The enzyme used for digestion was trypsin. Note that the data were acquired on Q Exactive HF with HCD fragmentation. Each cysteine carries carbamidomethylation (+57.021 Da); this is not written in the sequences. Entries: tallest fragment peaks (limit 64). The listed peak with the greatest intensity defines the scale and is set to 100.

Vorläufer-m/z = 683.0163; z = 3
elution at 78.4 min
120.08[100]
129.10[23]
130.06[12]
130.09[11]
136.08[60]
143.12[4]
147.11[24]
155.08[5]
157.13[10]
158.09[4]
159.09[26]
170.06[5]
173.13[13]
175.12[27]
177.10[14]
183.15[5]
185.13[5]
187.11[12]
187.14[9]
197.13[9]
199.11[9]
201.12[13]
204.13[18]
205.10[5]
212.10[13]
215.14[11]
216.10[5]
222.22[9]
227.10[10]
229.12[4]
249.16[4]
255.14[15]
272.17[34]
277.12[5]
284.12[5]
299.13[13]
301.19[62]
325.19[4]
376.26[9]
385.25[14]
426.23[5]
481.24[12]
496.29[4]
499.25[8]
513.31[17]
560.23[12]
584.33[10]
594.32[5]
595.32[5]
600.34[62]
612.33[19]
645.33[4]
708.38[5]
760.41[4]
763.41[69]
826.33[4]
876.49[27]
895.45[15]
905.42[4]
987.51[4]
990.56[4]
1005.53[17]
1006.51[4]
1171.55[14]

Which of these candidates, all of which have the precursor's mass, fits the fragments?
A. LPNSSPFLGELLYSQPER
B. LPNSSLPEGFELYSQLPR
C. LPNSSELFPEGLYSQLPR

Final answer: B, LPNSSLPEGFELYSQLPR. The counts of b and y ions that match are 4 for A, 13 for B and 10 for C.

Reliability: high
Annotated peaks:
* 175.12 = y1
* 272.17 = y2
* 385.25 = y3
* 513.31 = y4
* 600.34 = y5
* 763.41 = y6
* 876.49 = y7
* 1005.53 = y8
* 645.33 = y17+++
* 325.19 = b3
* 499.25 = b5
* 612.33 = b6
* 895.45 = b9
* 1171.55 = b11
* 158.09 = y1-NH3
* 255.14 = y2-NH3
* 496.29 = y4-NH3
* 987.51 = y8-H2O
* 481.24 = b5-H2O
* 594.32 = b6-H2O
* 183.15 = a2
* 173.13 = int SL-CO
* 177.10 = int GF-CO
* 199.11 = int PE-CO
* 201.12 = int SL
* 205.10 = int GF
* 212.10 = int PN
* 216.10 = int SQ
* 227.10 = int PE
* 277.12 = int FE
* 284.12 = int PEG
* 299.13 = int PNS
* 426.23 = int SQLP
* 560.23 = int PEGFE
* 120.08 = F immonium
* 136.08 = Y immonium